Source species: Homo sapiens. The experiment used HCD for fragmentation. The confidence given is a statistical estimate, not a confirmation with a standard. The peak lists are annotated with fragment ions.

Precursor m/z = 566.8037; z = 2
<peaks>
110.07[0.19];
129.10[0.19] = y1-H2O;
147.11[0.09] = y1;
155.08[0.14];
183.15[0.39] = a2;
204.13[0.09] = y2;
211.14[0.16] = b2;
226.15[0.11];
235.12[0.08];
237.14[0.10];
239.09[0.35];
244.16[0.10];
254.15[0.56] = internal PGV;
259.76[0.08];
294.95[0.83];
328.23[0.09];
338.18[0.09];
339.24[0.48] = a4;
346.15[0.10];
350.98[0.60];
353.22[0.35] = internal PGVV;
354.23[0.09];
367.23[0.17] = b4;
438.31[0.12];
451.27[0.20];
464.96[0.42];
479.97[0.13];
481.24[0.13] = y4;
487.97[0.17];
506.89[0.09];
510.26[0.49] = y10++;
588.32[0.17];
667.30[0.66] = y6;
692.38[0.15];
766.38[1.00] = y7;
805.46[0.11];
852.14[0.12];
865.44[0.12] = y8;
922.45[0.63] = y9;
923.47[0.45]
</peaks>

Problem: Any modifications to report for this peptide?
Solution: None to report.

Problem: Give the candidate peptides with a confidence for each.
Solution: LPGVVGENYGK
ID confidence: secure, 99%
Lower-ranked matches: n/a

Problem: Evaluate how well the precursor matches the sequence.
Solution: Taking 566.8035 as the calculated m/z, the error equals +0.4 ppm.

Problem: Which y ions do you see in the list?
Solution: y1, y2, y4, y6, y7, y8, y9 and y10.

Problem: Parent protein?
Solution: Chondroitin sulfate N-acetylgalactosaminyltransferase 2 (CSGALNACT2, Q8N6G5), residues 44 to 54.

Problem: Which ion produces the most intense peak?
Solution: At m/z 766.38: y7, corresponding to the last 7 residues (VGENYGK), charge 1+.